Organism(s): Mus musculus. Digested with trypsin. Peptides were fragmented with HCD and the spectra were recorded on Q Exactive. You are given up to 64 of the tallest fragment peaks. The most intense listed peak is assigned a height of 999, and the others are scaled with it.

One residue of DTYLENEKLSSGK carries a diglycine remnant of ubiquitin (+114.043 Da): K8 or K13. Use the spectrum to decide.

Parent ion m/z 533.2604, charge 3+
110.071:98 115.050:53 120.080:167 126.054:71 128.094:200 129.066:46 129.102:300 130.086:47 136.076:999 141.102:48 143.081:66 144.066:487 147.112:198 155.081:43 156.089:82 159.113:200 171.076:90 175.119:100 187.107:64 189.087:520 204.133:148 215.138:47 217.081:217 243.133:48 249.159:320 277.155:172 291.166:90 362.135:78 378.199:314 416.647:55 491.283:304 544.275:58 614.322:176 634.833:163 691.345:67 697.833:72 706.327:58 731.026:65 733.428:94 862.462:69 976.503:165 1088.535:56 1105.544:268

For y1 at 147.112, y4 at 378.199 and y5 at 491.283, K8 gives a match and placement on K13 gives none. It sits on K8: DTYLENEK(+114.04)LSSGK.

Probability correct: 0.99
Fragment assignments:
* 136.076 = Imm-Y
* 189.087 = a2
* 249.159 = YL-CO internal
* 378.199 = y4
* 491.283 = y5
* 129.102 = y1-H2O
* 1105.544 = y9
* 217.081 = b2
* 147.112 = y1
* 277.155 = YL internal
* 976.503 = y8
* 204.133 = y2
* 733.428 = y6
* 291.166 = y3
* 362.135 = b3-H2O
* 697.833 = b11^2
* 862.462 = y7
* 691.345 = y11^2
* 187.107 = y2-NH3
* 544.275 = y9-H2O^2
* 1088.535 = y9-NH3
* 243.133 = LE internal
* 215.138 = LE-CO internal
* 130.086 = y1-NH3